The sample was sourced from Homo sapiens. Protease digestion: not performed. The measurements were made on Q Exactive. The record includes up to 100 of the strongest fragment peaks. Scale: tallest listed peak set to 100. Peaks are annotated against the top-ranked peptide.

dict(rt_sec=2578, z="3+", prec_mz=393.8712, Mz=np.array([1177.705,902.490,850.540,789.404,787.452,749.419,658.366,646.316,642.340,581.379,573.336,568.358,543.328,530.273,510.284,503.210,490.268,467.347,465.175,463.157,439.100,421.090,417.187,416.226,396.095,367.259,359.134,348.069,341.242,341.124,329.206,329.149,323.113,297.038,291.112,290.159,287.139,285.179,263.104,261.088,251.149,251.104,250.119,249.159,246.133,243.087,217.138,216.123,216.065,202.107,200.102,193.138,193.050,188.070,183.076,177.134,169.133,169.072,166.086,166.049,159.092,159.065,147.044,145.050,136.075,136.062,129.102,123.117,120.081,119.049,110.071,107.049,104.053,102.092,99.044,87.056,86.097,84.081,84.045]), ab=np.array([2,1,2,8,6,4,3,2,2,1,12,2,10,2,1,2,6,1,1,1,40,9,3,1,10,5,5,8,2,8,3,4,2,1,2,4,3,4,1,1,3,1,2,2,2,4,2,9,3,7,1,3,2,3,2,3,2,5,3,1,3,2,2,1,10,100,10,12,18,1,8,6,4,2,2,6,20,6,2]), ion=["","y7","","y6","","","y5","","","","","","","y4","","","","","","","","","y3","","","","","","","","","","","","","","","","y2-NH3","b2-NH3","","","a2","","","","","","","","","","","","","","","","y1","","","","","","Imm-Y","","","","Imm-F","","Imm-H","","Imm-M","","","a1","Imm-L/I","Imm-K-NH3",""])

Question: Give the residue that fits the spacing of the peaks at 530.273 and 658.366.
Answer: A difference of 128.093 is observed; it matches lysine (K), residue mass 128.095.

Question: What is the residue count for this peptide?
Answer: It has 9 residues.

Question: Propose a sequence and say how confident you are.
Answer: NYIMKIHNF
Probability correct: 0.99

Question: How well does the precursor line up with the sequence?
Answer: The theoretical value, m/z 393.8708, yields a relative error of +0.9 ppm.

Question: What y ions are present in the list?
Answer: y1, y3, y4, y5, y6 and y7.

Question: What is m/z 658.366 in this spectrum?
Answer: m/z 658.366 is assigned as y5, that is, the last 5 residues (KIHNF), charge 1+.

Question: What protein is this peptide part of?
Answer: Activity-dependent neuroprotector homeobox protein (ADNP, Q9H2P0), residues 479 to 487.